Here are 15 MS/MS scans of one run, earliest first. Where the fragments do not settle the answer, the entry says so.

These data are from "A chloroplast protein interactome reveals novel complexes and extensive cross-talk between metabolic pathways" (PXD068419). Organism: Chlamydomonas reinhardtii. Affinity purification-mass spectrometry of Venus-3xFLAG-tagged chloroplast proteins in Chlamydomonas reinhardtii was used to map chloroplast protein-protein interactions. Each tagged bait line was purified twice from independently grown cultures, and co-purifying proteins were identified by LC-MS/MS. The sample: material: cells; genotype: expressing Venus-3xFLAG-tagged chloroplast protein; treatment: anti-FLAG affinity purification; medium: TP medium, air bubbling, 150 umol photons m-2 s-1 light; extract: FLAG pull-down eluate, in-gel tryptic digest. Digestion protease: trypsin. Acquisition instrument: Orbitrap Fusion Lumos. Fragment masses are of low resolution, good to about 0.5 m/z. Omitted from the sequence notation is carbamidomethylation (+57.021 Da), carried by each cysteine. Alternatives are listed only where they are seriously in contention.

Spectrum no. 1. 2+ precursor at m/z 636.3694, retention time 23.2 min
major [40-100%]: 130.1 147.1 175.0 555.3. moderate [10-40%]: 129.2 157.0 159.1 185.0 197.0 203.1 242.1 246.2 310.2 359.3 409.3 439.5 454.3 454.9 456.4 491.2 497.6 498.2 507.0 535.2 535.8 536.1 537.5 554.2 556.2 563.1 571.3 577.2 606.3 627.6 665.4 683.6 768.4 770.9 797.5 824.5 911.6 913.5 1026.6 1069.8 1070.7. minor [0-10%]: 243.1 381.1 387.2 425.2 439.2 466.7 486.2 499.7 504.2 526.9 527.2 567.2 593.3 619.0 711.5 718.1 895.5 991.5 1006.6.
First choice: TTGTNNKPVLVK
Match confidence: high
Cleavages seen: 9 of 11; Protein's organism: Chlamydomonas reinhardtii
Peak assignments: 129.2: y1-18, 130.1: y1-17, 147.1: y1, 175.0: a2, 185.0: b2-18, 203.1: b2, 242.1: b3-18, 246.2: y2, 359.3: y3, 456.4: y8(2+), 507.0: y9(2+), 555.3: y5, 556.2: y5 isotope, 571.3: b6-18, 627.6: prec-18(2+), 683.6: y6, 797.5: y7, 895.5: b9-18, 911.6: y8, 913.5: b9, 1026.6: b10, 1069.8: y10, 1070.7: y10 isotope

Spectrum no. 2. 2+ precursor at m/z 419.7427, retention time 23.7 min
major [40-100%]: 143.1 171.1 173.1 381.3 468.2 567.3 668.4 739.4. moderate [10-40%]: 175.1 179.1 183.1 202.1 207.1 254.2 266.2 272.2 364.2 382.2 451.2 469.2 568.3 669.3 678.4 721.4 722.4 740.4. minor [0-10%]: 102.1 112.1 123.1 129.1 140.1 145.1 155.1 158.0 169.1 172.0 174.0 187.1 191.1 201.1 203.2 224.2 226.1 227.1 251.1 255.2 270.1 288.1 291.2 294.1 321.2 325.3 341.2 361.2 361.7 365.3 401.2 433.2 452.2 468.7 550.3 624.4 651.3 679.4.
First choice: no confident match

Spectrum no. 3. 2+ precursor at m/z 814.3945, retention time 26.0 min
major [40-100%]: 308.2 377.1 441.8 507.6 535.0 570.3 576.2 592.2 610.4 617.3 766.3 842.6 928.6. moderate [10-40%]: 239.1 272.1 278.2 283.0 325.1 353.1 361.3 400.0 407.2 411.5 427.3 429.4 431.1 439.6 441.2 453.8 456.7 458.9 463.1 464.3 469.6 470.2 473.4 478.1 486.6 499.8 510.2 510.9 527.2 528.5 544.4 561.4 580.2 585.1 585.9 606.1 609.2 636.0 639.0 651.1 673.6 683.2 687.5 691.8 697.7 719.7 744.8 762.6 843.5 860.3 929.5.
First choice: no peptide assigned

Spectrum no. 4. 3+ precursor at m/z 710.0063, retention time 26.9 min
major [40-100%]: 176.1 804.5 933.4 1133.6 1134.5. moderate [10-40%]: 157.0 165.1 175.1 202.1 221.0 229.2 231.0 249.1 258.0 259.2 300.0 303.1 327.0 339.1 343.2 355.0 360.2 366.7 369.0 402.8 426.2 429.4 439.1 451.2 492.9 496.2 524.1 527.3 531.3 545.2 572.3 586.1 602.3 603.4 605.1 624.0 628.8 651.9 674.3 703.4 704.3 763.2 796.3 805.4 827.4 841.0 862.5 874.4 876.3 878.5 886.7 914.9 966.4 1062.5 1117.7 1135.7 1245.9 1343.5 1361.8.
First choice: unassigned

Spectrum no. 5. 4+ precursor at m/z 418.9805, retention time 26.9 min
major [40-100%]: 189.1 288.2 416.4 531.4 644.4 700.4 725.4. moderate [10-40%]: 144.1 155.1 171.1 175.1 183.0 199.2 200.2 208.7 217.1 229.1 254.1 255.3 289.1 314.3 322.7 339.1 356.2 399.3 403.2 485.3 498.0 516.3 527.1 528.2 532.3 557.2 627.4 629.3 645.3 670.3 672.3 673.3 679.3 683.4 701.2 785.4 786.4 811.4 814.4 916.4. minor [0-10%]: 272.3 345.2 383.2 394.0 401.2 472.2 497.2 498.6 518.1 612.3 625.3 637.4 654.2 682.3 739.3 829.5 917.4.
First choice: SEAQRAESGILDLRK
Match confidence: fairly high
Cleavages seen: 6 of 14; Protein's organism: Chlamydomonas reinhardtii
Peak assignments: 189.1: a2, 208.7: y3(2+) or b4(2+), 217.1: b2, 288.2: b3, 416.4: y3, 531.4: y4, 532.3: y4 isotope, 627.4: y5-17, 629.3: b12(2+) or y11(2+), 644.4: y5, 645.3: y5 isotope, 916.4: b9, 917.4: b9 isotope

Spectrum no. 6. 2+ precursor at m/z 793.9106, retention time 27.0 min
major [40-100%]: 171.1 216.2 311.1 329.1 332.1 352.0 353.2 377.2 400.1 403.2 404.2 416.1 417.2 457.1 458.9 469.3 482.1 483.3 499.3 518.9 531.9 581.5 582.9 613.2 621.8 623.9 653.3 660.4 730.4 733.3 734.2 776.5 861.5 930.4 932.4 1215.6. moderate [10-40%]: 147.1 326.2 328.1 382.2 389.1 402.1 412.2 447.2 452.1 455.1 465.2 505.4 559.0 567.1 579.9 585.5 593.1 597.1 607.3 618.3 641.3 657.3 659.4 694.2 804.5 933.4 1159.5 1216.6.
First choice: NTLVASAAEAGGAAAGAGK
Match confidence: high
Cleavages seen: 10 of 18; Protein's organism: Chlamydomonas reinhardtii
Peak assignments: 147.1: y1, 216.2: b2, 311.1: b3-18, 329.1: b3, 332.1: y4, 403.2: y5, 499.3: b5, 657.3: b7, 659.4: y9, 730.4: y10, 930.4: y12, 1159.5: y15

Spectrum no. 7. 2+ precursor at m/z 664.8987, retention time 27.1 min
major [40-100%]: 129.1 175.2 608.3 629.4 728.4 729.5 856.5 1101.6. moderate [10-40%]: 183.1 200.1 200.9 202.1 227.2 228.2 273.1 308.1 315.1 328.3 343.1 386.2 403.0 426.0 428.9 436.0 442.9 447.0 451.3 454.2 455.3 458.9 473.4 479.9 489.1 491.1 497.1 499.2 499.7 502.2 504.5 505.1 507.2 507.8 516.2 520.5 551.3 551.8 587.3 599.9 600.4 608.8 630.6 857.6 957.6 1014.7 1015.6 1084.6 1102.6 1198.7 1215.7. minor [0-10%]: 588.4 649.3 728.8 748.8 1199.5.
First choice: INSGTKVILLDR
Match confidence: high
Cleavages seen: 10 of 11
Peak assignments: 175.2: y1, 200.1: a2, 228.2: b2, 273.1: y2-17, 315.1: b3, 386.2: y3-17, 428.9: y7(2+), 455.3: b5-18, 473.4: b5, 507.8: y9(2+), 516.2: y4, 520.5: b10(2+), 551.3: y10(2+), 608.3: y11(2+), 629.4: y5, 630.6: y5 isotope, 728.4: y6, 856.5: y7, 857.6: y7 isotope, 957.6: y8, 1014.7: y9, 1015.6: y9 isotope, 1084.6: y10-17, 1101.6: y10, 1102.6: y10 isotope, 1198.7: y11-17, 1215.7: y11

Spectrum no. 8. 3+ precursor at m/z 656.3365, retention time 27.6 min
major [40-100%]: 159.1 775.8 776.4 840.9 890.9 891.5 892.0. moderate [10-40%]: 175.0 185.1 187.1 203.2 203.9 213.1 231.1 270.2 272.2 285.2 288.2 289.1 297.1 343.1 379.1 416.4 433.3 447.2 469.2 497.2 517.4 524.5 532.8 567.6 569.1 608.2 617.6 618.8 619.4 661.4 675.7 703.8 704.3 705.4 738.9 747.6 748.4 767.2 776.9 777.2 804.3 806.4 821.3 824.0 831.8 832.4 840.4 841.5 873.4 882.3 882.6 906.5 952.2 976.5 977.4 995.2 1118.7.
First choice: SVTEGSGLTAAATAAAGGYRR
Match confidence: high
Cleavages seen: 13 of 20; Protein's organism: Chlamydomonas reinhardtii
Peak assignments: 159.1: a2, 175.0: y1, 187.1: b2, 270.2: b3-18, 288.2: b3, 497.2: y10(2+), 532.8: y11(2+), 608.2: y5, 618.8: y13(2+), 661.4: y6-18, 675.7: y14(2+), 703.8: y15(2+), 747.6: y16(2+), 776.4: y17(2+), 821.3: y8, 832.4: b9, 840.9: y18(2+), 890.9: y19(2+)

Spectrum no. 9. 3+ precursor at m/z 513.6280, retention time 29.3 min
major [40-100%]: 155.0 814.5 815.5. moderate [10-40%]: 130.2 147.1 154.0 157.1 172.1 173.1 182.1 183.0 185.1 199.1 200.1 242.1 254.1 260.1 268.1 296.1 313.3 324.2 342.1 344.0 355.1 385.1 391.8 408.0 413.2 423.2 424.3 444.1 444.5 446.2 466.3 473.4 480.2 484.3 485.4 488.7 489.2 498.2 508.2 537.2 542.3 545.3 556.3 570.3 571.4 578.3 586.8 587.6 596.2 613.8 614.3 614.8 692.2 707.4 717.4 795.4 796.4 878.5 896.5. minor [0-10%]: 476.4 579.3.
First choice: QALAGFHPTAITALK
Match confidence: high
Cleavages seen: 9 of 14; Protein's organism: Chlamydomonas reinhardtii
Peak assignments: 147.1: y1, 172.1: a2, 182.1: b2-18, 200.1: b2, 242.1: y2-18, 260.1: y2, 296.1: b3-17, 313.3: b3 or y3-18, 408.0: y8(2+), 423.2: b5-18, 476.4: y9(2+), 545.3: y5, 578.3: y11(2+), 613.8: y12(2+), 717.4: y7, 814.5: y8, 815.5: y8 isotope

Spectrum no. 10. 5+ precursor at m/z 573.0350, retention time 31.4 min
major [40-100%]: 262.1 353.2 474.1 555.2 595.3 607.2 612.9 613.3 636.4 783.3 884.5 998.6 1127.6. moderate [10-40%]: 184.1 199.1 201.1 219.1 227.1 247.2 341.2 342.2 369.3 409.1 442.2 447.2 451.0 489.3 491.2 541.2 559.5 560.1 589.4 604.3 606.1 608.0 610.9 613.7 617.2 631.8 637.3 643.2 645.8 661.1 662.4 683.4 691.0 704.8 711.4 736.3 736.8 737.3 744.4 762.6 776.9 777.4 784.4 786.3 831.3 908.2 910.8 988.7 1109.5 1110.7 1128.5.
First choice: unassigned

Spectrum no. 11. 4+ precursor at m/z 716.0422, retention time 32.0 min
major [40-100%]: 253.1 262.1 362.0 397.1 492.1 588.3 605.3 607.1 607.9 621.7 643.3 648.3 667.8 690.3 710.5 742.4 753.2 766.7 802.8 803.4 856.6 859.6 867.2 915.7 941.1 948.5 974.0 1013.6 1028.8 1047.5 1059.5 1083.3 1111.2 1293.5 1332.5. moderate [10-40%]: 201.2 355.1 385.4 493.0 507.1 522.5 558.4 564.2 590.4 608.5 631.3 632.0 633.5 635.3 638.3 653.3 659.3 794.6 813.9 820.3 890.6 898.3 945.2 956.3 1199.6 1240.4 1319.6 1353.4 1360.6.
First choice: unassigned

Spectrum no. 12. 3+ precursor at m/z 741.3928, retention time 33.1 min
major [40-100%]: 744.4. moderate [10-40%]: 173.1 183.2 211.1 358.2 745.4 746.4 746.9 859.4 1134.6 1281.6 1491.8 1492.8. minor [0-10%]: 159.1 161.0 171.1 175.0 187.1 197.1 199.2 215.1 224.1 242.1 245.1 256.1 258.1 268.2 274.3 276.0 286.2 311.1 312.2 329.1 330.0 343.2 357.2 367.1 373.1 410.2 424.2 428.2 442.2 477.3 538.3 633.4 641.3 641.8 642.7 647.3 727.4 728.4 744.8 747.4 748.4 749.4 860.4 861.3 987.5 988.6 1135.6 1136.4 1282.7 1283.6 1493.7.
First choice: ATSSVVSVPIFFKDPMNINR
Match confidence: fairly high
Cleavages seen: 8 of 19; Protein's organism: Chlamydomonas reinhardtii
Peak assignments: 173.1: b2, 242.1: b3-18, 329.1: b4-18, 641.3: y10(2+), 647.3: y5, 727.4: y6-17, 744.4: y6, 746.9: y12(2+), 859.4: y7, 860.4: y7 isotope, 987.5: y8, 988.6: y8 isotope, 1134.6: y9, 1135.6: y9 isotope, 1281.6: y10, 1282.7: y10 isotope, 1491.8: y12, 1492.8: y12 isotope

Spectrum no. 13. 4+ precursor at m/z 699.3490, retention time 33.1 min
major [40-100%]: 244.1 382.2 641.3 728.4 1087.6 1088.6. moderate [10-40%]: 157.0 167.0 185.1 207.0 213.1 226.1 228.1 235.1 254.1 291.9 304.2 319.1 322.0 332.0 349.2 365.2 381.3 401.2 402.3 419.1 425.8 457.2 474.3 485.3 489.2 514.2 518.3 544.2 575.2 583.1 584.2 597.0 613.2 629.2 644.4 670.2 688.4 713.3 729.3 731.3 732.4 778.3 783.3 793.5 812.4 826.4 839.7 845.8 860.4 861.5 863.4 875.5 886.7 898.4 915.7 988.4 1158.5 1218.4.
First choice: VKPGSSAPSFEAPSFSMPDFSGVQLPK
Match confidence: fairly high
Cleavages seen: 11 of 26; Protein's organism: Chlamydomonas reinhardtii
Peak assignments: 226.1: y2-18, 228.1: b2, 235.1: b5(2+), 244.1: y2, 382.2: b4, 485.3: y4, 544.2: b11(2+) or y10(2+), 584.2: y5, 641.3: y6, 728.4: y7, 729.3: y7 isotope, 793.5: b9-18, 875.5: y8, 1087.6: y10, 1158.5: b12

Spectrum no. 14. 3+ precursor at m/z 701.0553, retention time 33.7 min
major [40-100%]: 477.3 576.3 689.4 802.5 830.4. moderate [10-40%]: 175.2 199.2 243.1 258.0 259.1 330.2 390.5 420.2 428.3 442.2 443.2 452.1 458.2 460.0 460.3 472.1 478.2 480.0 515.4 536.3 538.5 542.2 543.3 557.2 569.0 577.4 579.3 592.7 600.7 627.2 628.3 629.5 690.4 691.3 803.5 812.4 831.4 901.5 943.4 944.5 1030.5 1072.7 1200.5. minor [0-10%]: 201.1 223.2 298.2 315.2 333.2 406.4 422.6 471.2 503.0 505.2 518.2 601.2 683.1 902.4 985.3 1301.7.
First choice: DAKLSISDIQEVILVGGSTR
Match confidence: high
Cleavages seen: 12 of 19
Peak assignments: 175.2: y1, 420.2: y4, 428.3: b4, 477.3: y5, 478.2: y5 isotope, 536.3: b10(2+), 576.3: y6, 577.4: y6 isotope, 600.7: b11(2+), 628.3: b6, 689.4: y7, 690.4: y7 isotope, 802.5: y8, 803.5: y8 isotope, 812.4: b8-18, 830.4: b8, 831.4: b8 isotope, 901.5: y9, 902.4: y9 isotope, 943.4: b9, 944.5: b9 isotope, 1030.5: y10, 1200.5: b11

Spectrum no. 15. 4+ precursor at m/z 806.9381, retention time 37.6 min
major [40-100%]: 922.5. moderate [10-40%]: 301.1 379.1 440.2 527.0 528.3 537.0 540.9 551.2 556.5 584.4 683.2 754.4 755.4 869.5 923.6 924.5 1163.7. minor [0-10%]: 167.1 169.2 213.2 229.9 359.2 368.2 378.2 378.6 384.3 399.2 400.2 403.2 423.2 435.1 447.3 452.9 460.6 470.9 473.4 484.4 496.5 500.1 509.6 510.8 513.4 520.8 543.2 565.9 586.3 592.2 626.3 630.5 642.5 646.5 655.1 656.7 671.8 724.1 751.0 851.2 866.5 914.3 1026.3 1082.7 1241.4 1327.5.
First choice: ASAAVGASLEGVSAAVGSATAAVYGALPAPAQVLAR
Match confidence: fairly high
Cleavages seen: 9 of 35; Protein's organism: Chlamydomonas reinhardtii
Peak assignments: 229.9: y4(2+), 301.1: b4, 359.2: y3, 400.2: b5, 440.2: y4-18 or b6-17, 528.3: b7, 586.3: y5, 754.4: y7, 922.5: y9, 923.6: y9 isotope, 1163.7: y12